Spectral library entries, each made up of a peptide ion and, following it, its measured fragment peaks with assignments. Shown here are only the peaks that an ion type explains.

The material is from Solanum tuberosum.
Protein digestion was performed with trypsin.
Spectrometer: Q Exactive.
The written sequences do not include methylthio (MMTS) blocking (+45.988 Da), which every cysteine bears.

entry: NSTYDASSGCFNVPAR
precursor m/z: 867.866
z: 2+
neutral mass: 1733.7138
343.204; 100 y3
1083.471; 57 y10
285.120; 47 b3-H2O
175.118; 46 y1
136.077; 45 imm. Y
202.083; 41 b2
1269.531; 38 y12
996.438; 38 y9
1154.507; 37 y11
909.408; 32 y8
120.082; 28 imm. F
1432.599; 18 y13
380.148; 16 int TYD
442.278; 13 y4
174.088; 13 a2
703.383; 12 y6
303.129; 11 b3
556.316; 11 y5
END
Certainty: 99%

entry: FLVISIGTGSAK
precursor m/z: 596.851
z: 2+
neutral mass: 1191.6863
233.166; 100 a2
261.160; 98 b2
120.082; 91 imm. F
720.388; 56 y8
833.473; 40 y9
520.273; 37 y6
932.541; 29 y10
129.101; 19 y1-H2O
360.226; 18 b3
633.356; 16 y7
362.202; 11 y4
147.111; 11 y1
463.252; 10 y5
201.121; 8 y2-NH3
143.117; 7 int IG-CO
305.184; 7 y3
702.381; 7 y8-H2O
171.112; 6 int IG
218.150; 5 y2
502.262; 5 y6-H2O
815.462; 4 y9-H2O
300.190; 4 int VIS
282.182; 4 int VIS-H2O
914.536; 3 y10-H2O
END
Certainty: 99%

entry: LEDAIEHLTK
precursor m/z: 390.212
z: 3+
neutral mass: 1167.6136
147.112; 100 y1
215.140; 96 a2
129.101; 91 y1-H2O
627.346; 73 y5
130.085; 70 y1-NH3
110.073; 65 imm. H
102.056; 64 imm. E
380.193; 62 int IEH
498.304; 45 y4
248.156; 44 y2
361.239; 38 y3
740.428; 35 y6
243.132; 30 b2
609.335; 27 y5-H2O
811.467; 16 y7
230.150; 11 y2-H2O
493.278; 10 int IEHL
END
Certainty: 99%